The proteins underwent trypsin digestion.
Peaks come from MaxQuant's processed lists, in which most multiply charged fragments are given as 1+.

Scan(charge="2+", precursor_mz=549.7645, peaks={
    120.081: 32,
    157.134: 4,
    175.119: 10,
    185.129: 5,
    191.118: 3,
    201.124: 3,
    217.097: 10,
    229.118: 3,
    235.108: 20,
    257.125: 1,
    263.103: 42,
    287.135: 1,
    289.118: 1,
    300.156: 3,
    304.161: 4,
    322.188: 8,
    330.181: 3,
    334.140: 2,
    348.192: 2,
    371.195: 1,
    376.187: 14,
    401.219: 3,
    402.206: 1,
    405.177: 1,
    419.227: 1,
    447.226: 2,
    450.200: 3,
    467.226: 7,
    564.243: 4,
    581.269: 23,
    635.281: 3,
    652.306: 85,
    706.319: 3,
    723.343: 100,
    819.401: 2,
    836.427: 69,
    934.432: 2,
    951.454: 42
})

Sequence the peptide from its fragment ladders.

The neutral mass is 1097.514 Da for the 2+ precursor at m/z 549.7645.

y series (read from the C-terminus; start 19.018, water plus a proton):
y1 175.119: +156.101 = R
y2 304.161: +129.042 = E
y3 467.226: +163.065 = Y
y4 581.269: +114.043 = N
y5 652.306: +71.037 = A
y6 723.343: +71.037 = A
y7 836.427: +113.084 = L/I
y8 951.454: +115.027 = D
What remains between the final y ion and the whole peptide (MH+)? 147.07 = F

Take a proton (1.007) as the start and read the b series from the N-terminus:
b2 263.103: +262.096 = possibly D + F, or M + M (order not shown)
b3 376.187: +113.084 = L/I
b4 447.226: +71.039 = A

Peptide matched to the spectrum: FDLAANYER, computed mass 1097.514 Da. The steps do not tell L from I, so the letters chosen there are not shown by the ladders.

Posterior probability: 0.99
Labelled peaks:
mz,ion
175.119,y1
304.161,y2
467.226,y3
581.269,y4
652.306,y5
723.343,y6
836.427,y7
951.454,y8
263.103,b2
376.187,b3
447.226,b4
287.135,y2-NH3
450.200,y3-NH3
564.243,y4-NH3
635.281,y5-NH3
706.319,y6-NH3
819.401,y7-NH3
934.432,y8-NH3
235.108,a2
348.192,a3
419.227,a4
157.134,internal LA-CO
185.129,internal LA
201.124,internal DL-CO
229.118,internal DL
257.125,internal AAN
300.156,internal DLA
371.195,internal DLAA
120.081,Imm-F